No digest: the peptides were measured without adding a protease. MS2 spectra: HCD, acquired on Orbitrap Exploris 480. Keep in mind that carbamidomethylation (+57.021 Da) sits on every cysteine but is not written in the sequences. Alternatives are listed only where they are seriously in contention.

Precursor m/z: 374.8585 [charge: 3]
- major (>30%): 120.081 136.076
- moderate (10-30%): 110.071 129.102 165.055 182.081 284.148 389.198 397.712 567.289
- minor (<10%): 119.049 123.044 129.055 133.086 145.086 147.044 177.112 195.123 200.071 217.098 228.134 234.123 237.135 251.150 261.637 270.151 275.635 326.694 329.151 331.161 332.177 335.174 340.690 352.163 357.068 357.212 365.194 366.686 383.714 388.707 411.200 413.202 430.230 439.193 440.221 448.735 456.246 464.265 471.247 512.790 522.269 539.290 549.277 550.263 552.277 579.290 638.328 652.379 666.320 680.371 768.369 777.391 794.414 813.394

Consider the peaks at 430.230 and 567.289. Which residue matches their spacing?
A residue mass of 137.059, that of histidine (H), matches the observed gap of 137.059.

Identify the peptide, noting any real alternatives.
{"KSDVHLNFY": 0.99}

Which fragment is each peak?
110.071: imm. H, 120.081: imm. F, 136.076: imm. Y, 182.081: y1, 228.134: internal LN, 237.135: internal VH, 251.150: internal HL, 275.635: b5-NH3^2, 284.148: b5^2, 329.151: y2, 331.161: b3, 332.177: b6-NH3^2, 340.690: b6^2, 352.163: internal DVH, 365.194: internal HLN, 388.707: b7-H2O^2, 389.198: b7-NH3^2, 397.712: b7^2, 413.202: b4-NH3, 430.230: b4, 439.193: internal SDVH, 464.265: internal VHLN, 471.247: b8^2, 539.290: a5, 549.277: b5-H2O, 550.263: b5-NH3, 567.289: b5, 652.379: a6, 680.371: b6, 777.391: b7-NH3, 794.414: b7

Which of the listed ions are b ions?
b3, b4, b5, b6, b7 and b8.

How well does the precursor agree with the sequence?
The mass error is +2.8 ppm, as the calculated m/z is 374.8575.

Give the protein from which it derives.
Helicase-like transcription factor (HLTF, Q14527), residues 499 to 507.